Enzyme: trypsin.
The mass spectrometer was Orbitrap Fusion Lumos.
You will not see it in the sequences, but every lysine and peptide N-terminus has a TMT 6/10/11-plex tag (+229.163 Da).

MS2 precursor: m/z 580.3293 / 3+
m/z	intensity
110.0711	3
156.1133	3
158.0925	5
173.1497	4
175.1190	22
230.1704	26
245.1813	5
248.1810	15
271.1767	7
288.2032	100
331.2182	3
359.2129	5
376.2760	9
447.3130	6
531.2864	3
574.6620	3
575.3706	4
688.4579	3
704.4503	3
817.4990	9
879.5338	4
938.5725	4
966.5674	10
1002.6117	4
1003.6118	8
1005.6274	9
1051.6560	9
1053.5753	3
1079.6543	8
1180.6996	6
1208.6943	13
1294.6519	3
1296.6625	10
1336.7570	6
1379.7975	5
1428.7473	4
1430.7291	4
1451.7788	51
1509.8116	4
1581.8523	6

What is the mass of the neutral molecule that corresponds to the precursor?
1737.966 Da, calculated as (m/z − 1.00728) × 3.

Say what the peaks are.
y1 +R (175.1190); y2 +I (288.2032); y4 +QD (531.2864); b1 +E (359.2129); b3 +KY (879.5338); b4 +S (966.5674); b5 +L (1079.6543); b6 +E (1208.6943); b7 +Q (1336.7570); b8 +D (1451.7788); y1-NH3 (158.0925); y2-NH3 (271.1767); a1 (331.2182); a4 (938.5725); a5 (1051.6560); a6 (1180.6996); tag ion (230.1704)

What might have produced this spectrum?
EKYSLEQDIR (secure)